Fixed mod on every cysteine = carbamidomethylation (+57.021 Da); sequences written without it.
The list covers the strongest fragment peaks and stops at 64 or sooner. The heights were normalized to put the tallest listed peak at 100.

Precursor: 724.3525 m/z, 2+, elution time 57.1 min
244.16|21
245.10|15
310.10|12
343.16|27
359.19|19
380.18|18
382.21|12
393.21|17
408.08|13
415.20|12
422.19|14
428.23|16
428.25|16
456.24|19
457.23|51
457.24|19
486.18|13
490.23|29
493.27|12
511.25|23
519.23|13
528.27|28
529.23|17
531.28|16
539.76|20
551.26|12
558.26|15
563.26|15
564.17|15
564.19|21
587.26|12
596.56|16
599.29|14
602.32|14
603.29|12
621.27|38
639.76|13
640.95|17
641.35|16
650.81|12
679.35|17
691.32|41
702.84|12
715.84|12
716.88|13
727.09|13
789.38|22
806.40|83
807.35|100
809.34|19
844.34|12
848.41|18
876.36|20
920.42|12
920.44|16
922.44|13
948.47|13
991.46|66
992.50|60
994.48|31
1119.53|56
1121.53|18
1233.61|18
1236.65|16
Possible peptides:
  NTLQAIWMMDPK [0.99]
Modified residues: none
Molecular formula: C64H102N16O18S2
Calculated monoisotopic mass: 1446.6999 Da
Precursor error: -6.6 ppm
Matched intensity: 34%
Measured neutral mass: 1446.690 Da
Residues the ladder does not order: N1-L3, P11-K12
Interpreted peaks: 244.16 [y(2)]; 359.19 [y(3)]; 490.23 [y(4)]; 621.27 [y(5)]; 807.35 [y(6)]; 920.44 [y(7)]; 991.46 [y(8)]; 1119.53 [y(9)]; 457.24 [b(4)]; 528.27 [b(5)]; 641.35 [b(6)]; 551.26 [y(9)-18(2+)]; 511.25 [b(5)-17]; 715.84 [precursor-17(2+)]; 564.19 [int. WMMD]

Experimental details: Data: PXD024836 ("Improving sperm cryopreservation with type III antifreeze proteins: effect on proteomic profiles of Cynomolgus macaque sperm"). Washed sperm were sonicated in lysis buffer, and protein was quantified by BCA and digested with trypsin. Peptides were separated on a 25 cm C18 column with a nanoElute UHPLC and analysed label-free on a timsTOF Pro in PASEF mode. Experimental condition: organism: Macaca fascicularis; material: sperm. Cleaved with trypsin. Mass spectrometer: timsTOF Pro.